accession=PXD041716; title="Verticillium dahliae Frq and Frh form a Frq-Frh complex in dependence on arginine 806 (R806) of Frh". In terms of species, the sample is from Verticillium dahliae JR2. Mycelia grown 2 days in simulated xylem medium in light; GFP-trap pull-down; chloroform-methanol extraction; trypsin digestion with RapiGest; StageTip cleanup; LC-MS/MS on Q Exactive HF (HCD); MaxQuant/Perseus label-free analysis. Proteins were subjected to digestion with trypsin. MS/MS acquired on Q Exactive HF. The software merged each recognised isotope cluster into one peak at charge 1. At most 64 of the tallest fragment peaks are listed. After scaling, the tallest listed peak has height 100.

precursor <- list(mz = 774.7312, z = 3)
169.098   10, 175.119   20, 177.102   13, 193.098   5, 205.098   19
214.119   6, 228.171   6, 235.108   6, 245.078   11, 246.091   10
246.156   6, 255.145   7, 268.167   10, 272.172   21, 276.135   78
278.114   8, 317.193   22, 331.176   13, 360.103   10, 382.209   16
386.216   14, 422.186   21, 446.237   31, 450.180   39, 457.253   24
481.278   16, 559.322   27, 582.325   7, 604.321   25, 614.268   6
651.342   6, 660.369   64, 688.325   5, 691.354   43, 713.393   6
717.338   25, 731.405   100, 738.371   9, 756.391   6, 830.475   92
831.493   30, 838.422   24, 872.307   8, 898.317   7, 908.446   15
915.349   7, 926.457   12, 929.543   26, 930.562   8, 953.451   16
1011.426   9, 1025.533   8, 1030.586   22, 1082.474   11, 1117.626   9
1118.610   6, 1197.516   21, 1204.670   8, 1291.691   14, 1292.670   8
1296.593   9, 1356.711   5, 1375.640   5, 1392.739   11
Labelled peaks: no assignments
Candidates: not identified
Precursor neutral mass: 2321.172 Da